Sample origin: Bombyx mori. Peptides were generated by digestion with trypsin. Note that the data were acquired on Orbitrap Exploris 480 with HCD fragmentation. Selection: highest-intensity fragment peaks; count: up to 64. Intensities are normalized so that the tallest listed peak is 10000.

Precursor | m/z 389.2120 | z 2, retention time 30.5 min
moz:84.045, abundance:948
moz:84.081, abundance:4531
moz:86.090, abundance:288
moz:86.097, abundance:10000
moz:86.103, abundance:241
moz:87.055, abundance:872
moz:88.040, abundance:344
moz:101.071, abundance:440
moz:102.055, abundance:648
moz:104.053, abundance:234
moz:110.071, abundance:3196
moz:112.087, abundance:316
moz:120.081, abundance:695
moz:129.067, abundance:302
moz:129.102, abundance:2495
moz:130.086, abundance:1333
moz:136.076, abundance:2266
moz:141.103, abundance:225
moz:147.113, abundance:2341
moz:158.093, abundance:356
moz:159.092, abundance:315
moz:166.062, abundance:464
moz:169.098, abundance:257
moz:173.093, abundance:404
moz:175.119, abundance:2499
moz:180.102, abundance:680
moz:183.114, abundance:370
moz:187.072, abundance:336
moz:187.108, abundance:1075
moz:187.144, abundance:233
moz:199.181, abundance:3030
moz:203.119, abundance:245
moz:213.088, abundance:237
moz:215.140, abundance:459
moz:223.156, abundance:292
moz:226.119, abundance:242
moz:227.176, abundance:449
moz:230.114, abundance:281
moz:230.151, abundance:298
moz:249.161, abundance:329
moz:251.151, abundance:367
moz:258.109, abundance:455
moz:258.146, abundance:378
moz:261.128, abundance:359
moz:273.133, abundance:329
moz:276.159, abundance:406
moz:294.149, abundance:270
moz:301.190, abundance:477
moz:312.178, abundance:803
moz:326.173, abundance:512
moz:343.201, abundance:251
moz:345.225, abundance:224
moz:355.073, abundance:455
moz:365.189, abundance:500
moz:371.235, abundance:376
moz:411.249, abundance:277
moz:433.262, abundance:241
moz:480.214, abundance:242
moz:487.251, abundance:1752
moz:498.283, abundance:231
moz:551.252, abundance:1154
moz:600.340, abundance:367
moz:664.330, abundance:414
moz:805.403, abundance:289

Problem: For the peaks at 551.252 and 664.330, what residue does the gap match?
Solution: Taking the difference yields 113.078, in agreement with leucine or isoleucine (L/I), residue mass 113.084.

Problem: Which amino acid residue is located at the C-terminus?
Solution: Lysine (K)

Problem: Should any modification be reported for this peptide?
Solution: Yes. To report: oxidation on M6.

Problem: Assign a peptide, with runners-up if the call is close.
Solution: LIADAM(ox)K
Estimated probability: 99%
Also possible: -

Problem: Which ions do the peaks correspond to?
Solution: 147.113 (y1+), 294.149 (y2+), 365.189 (y3+), 480.214 (y4+), 551.252 (y5+), 664.330 (y6+), 227.176 (b2+), 129.102 (y1-H2O+), 130.086 (y1-NH3+), 230.151 (y2-CH4SO+), 301.190 (y3-CH4SO+), 487.251 (y5-CH4SO+), 600.340 (y6-CH4SO+), 199.181 (a2+), 258.109 (int(ADA)), 84.081 (imm(K-NH3)), 86.097 (imm(L/I)), 88.040 (imm(D)), 104.053 (imm(M))

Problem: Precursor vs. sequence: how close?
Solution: The calculated m/z is 389.2124, so the error is -1.0 ppm.